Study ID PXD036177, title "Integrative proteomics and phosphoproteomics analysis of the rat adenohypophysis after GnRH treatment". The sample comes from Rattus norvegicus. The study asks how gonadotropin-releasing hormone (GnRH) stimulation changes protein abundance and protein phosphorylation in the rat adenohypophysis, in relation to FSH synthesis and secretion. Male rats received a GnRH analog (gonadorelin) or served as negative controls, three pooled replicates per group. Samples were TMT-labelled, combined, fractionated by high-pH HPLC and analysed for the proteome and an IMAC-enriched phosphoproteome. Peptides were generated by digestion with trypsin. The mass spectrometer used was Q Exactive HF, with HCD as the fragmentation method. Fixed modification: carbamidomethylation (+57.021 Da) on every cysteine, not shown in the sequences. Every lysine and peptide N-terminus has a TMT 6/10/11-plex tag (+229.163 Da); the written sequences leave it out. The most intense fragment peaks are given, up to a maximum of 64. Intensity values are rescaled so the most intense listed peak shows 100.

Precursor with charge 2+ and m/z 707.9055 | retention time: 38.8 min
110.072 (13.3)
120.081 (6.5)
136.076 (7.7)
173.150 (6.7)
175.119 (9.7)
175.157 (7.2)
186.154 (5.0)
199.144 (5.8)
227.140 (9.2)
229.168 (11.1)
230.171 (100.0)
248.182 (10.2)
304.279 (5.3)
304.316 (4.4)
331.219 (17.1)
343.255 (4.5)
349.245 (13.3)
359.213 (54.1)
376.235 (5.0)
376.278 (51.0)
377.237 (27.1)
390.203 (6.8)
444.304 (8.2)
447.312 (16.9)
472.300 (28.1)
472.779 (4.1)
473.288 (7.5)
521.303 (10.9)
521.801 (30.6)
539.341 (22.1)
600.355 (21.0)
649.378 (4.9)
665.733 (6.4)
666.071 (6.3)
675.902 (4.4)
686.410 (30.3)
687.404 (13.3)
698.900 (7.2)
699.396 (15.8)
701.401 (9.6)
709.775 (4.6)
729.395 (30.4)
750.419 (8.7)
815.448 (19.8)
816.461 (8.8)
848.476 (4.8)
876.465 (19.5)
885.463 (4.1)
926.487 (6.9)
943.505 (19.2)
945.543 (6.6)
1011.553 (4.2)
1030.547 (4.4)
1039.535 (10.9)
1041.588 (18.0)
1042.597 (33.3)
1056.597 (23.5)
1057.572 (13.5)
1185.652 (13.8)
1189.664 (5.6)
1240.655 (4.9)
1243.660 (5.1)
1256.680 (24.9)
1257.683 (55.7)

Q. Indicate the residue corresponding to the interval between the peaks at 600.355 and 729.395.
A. Gap: 129.040 | Match: glutamate (E) | Residue mass: 129.043

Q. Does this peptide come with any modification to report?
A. Modifications to report: none.

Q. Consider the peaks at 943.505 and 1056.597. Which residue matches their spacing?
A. Between the peaks lies a gap of 113.092, matching leucine or isoleucine (L/I), for which the residue mass is 113.084.

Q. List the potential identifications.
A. ELQEFYK (confidence 99%)

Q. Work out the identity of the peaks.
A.
F immonium 120.08
Y immonium 136.08
intact tag 230.17
a1 331.22
b1 359.21
y1 376.28
a2 444.30
b2 472.30
y2 539.34
b3 600.36
y3 686.41
prec-H2O++ 698.90
prec-NH3++ 699.40
a4 701.40
b4 729.40
y4 815.45
a5 848.48
b5 876.47
y5-NH3 926.49
y5 943.51
b6 1039.54
y6 1056.60

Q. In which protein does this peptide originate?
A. CD9 antigen (Cd9, P40241), residues 118 to 124 (shared; other genes: 1).